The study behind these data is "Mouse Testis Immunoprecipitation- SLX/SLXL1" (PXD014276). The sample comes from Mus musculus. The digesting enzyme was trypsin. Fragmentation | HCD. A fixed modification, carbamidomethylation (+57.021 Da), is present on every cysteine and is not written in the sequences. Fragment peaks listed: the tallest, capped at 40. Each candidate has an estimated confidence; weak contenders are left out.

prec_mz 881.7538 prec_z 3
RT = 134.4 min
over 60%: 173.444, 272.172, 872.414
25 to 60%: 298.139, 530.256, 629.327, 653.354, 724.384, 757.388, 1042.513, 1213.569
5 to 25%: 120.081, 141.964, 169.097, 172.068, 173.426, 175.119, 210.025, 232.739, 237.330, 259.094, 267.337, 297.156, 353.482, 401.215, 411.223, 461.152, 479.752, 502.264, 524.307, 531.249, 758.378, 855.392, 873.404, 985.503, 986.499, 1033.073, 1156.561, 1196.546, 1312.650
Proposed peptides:
- PAEILEAFSDEEVGNGLDQVEEPR (99%)
Molecular formula: C113H175N29O44; Theoretical neutral mass: 2642.2348 Da; Explained intensity: 70%; Backbone bonds with an ion: 18 of 23; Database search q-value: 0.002; Protein's organism: Mus musculus; Measured neutral mass: 2642.240 Da; Order not fixed by the main ion series: P1-A2, F8-E12
Peak annotations: 175.119 (y1 +R), 272.172 (y2 +P), 401.215 (y3 +E), 530.256 (y4 +E), 629.327 (y5 +V), 757.388 (y6 +Q), 872.414 (y7 +D), 985.503 (y8 +L), 1042.513 (y9 +G), 1156.561 (y10 +N), 1213.569 (y11 +G), 1312.650 (y12 +V), 169.097 (b2 +PA), 298.139 (b3 +E), 411.223 (b4 +I), 524.307 (b5 +L), 653.354 (b6 +E), 724.384 (b7 +A), 855.392 (y7-NH3), 1196.546 (y11-NH3), 259.094 (EE internal), 461.152 (SDEE internal), 120.081 (imm F), 986.499 (y8 isotope)